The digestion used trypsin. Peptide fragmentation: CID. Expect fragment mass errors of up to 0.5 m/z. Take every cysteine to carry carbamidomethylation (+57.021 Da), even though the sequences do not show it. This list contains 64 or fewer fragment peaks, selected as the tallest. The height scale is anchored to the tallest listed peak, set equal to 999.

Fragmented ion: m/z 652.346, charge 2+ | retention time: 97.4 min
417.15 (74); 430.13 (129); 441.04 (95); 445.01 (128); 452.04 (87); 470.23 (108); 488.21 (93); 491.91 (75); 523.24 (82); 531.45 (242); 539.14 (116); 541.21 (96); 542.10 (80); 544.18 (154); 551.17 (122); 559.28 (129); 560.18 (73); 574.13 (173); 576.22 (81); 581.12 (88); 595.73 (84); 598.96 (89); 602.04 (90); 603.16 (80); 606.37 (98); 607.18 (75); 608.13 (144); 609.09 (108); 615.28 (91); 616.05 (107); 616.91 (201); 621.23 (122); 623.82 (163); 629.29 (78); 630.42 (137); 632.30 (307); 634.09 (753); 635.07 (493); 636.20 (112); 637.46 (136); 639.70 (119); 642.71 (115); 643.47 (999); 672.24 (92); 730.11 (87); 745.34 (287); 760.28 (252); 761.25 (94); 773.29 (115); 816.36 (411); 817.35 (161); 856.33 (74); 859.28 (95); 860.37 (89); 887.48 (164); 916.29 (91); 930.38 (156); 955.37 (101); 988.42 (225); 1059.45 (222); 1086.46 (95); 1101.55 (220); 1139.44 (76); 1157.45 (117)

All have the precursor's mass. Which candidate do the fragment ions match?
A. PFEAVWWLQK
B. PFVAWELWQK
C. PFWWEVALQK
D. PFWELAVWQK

A: PFEAVWWLQK.

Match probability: 0.99
What each peak is: prec-H2O++ 643.47; y5+ 760.28; y8+ 1059.45; y4+ 574.13; y7+ 930.38; b5+ 544.18; y6++ 430.13; b4+ 445.01; b9+ 1157.45; y6+ 859.28; y5+ isotope 761.25; b7+ 916.29; b9-H2O+ 1139.44; a4+ 417.15